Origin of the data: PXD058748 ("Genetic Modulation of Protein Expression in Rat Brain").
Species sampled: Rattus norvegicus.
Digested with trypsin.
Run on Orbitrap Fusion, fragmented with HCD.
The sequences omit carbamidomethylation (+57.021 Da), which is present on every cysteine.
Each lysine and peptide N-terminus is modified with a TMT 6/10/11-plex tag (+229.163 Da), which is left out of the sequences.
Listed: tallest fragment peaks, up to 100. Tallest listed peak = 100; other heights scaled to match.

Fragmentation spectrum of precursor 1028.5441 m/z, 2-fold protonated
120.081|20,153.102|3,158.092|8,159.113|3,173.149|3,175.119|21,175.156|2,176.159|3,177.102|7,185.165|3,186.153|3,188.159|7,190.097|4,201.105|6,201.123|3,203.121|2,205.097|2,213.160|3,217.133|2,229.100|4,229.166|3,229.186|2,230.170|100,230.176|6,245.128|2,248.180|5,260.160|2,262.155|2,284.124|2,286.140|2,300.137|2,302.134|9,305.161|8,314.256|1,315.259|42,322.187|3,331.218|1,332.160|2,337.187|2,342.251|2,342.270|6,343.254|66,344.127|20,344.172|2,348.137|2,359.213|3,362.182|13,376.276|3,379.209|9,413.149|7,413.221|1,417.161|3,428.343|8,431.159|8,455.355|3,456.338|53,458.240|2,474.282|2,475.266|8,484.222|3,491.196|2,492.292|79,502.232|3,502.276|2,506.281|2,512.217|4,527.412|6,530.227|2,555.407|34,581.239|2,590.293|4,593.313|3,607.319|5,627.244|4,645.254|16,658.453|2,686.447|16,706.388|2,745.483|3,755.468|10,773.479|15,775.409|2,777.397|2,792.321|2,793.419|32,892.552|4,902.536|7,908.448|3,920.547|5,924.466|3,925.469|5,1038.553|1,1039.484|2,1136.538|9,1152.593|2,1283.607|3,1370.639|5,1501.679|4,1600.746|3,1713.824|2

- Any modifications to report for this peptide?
  No.

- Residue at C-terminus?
  Arginine, written R.

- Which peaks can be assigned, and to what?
  y1 175.119
y2 322.187
y3 379.209
y4 492.292
y5 607.319
y6 706.388
y7 793.419
y8 908.448
y9 1039.484
y10 1136.538
y11 1283.607
y12 1370.639
y13 1501.679
y14 1600.746
y15 1713.824
b1 343.254
b2 456.338
b3 555.407
b4 686.447
b5 773.479
b6 920.547
y1-NH3 158.092
y2-NH3 305.161
y3-NH3 362.182
y4-H2O 474.282
y4-NH3 475.266
y5-NH3 590.293
y7-H2O 775.409
b5-H2O 755.468
b6-H2O 902.536
a1 315.259
a2 428.343
a3 527.412
a4 658.453
a5 745.483
a6 892.552
internal-GF-CO 177.102
internal-IV-CO 185.165
internal-PM-CO 201.105
internal-GF 205.097
internal-IV 213.160
internal-FP-CO 217.133
internal-PM 229.100
internal-FP 245.128
internal-DSV-H2O 284.124
internal-DIG 286.140
internal-DSV 302.134
internal-SFP 332.160
internal-PMD 344.127
internal-DSVD 417.161
internal-PMDS 431.159
internal-FPMD 491.196
internal-PMDSV 530.227
internal-PMDSVD 645.254
imm(F) 120.081
intact tag 230.170

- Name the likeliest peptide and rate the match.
  IIVMSFPMDSVDIGFR
Match confidence: almost certain, 99%